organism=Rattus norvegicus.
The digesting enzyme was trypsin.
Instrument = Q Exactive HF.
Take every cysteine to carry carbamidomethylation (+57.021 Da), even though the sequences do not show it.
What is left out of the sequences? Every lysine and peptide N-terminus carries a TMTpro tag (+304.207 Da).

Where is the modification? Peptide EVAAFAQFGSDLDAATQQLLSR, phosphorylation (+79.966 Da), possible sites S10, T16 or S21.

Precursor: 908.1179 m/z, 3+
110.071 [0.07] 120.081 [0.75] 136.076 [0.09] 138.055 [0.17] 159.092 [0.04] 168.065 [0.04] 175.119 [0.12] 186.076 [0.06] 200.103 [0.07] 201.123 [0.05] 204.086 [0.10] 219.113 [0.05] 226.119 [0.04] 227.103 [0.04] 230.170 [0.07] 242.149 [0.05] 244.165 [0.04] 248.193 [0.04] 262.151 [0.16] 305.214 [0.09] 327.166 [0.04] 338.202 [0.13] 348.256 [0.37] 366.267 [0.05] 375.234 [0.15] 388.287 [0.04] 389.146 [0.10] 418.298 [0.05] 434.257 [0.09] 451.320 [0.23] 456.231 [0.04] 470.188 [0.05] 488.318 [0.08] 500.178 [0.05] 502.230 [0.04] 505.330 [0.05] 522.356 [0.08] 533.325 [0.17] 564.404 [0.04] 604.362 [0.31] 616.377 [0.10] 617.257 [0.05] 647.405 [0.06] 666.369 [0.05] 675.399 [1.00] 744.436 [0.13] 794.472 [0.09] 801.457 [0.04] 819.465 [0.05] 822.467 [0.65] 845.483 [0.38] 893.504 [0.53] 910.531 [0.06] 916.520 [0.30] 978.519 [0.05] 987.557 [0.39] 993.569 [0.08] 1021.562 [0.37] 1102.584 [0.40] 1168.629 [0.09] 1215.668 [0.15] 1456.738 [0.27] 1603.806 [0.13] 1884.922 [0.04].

On the basis of y7 at 845.483, y9 at 987.557 and y10 at 1102.584, the site that fits is S10, not T16. Ion(s) y7 at 845.483, y9 at 987.557 and y10 at 1102.584: match for S10, no match for S21. S10 is the modified position, so the peptide reads EVAAFAQFGS[+79.9663]DLDAATQQLLSR.

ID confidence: high
Interpreted peaks: 120.081 = immonium F, 175.119 = y1, 200.103 = internal AQ, 201.123 = internal LS, 219.113 = internal AF, 242.149 = internal QL, 262.151 = y2, 305.214 = intact tag, 375.234 = y3, 434.257 = b1, 488.318 = y4, 505.330 = a2, 533.325 = b2, 604.362 = b3, 616.377 = y5, 647.405 = a4, 675.399 = b4, 744.436 = y6, 794.472 = a5, 822.467 = b5, 845.483 = y7, 893.504 = b6, 916.520 = y8, 987.557 = y9, 993.569 = a7, 1021.562 = b7, 1102.584 = y10, 1168.629 = b8, 1215.668 = y11, 1456.738 = y14-H3PO4, 1603.806 = y15-H3PO4